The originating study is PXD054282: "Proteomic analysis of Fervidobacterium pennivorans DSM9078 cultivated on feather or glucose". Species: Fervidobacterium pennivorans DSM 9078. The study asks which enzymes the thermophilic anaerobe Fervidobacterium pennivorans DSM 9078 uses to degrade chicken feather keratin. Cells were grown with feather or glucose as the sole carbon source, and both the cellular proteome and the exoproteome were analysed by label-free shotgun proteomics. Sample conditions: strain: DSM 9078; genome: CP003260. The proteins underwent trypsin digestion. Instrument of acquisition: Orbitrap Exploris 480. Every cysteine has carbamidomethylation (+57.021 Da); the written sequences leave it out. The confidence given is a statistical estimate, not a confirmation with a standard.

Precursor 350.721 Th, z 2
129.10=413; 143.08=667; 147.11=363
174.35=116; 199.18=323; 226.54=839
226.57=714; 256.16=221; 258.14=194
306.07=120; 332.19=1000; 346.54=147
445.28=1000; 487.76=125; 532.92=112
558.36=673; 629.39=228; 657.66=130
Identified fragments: 147.11 -> y1 | 332.19 -> y3 | 445.28 -> y4 | 558.36 -> y5 | 629.39 -> y6 | 143.08 -> b2 | 256.16 -> b3 | 129.10 -> y1-H2O | 258.14 -> y2-NH3
Possible peptides:
  AALIGQK, very strong
PTMs: none; Chemical formula: C31H57N9O9; Calculated monoisotopic mass: 699.4279 Da; Backbone bonds with an ion: 5 of 6; Protein: C-terminal processing peptidase (Ferpe_1946, H9UEQ2); Location: 312-318; Observed mass: 699.427 Da